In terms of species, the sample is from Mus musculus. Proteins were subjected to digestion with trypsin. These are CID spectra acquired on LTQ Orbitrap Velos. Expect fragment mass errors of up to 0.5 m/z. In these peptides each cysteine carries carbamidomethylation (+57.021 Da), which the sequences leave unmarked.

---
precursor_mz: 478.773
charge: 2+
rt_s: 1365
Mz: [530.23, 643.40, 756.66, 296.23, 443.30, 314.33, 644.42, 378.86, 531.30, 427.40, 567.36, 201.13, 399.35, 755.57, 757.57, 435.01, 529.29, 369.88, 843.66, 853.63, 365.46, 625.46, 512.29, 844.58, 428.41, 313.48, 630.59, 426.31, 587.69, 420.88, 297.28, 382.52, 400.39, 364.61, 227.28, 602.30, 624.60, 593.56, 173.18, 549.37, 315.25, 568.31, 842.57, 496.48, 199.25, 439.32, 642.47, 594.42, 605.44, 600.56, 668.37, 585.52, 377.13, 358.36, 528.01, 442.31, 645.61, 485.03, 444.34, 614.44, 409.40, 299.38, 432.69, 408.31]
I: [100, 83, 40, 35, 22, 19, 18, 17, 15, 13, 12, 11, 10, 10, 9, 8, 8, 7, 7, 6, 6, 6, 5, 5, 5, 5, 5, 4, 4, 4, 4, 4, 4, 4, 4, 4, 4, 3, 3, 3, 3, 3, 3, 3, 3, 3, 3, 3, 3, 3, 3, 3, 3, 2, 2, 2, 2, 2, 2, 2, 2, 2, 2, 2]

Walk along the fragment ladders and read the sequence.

The precursor at m/z 478.773 with charge 2+ has a neutral mass of 955.531 Da.

Starting from water plus a proton (19.018), the y series reads from the C-terminus:
y? 443.30: +424.28 = a gap (residues unknown)
y? 530.23: +86.93 = S
y? 643.40: +113.17 = L/I
y? 756.66: +113.26 = L/I
y? 843.66: +87.00 = S
What remains between the final y ion and the whole peptide (MH+)? 112.88 = L/I

b ladder, starting at 1.007 for a proton, read from the N-terminus:
b2 201.13: +200.12 = a gap that may be A + E, or L/I + S, or T + V (this step gives no order)
b4 427.40: +226.27 = a gap that may be E + P, or L/I + L/I (this step gives no order)

Putting the steps together: LSLLS<gap 424.28>. This is not a full sequence. L = Leu or Ile.

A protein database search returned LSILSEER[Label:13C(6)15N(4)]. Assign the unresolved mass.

- EER[Label:13C(6)15N(4)]: calculated 424.195, observed 424.28
Calculated mass 955.521 Da; observed 955.531 Da.

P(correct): 99%
Identified fragments: 443.30 -> y3 +EER[Label:13C(6)15N(4)]; 530.23 -> y4 +S; 643.40 -> y5 +L; 756.66 -> y6 +I; 378.86 -> y6²⁺; 843.66 -> y7 +S; 201.13 -> b2 +LS; 427.40 -> b4 +IL; 426.31 -> y3-NH3; 512.29 -> y4-H2O; 409.40 -> b4-H2O; 496.48 -> b5-H2O; 173.18 -> a2; 399.35 -> a4; 296.23 -> b3-H2O or y2-H2O; 314.33 -> b3 or y2; 428.41 -> b4+i; 444.34 -> y3+i; 531.30 -> y4+i; 644.42 -> y5+i; 757.57 -> y6+i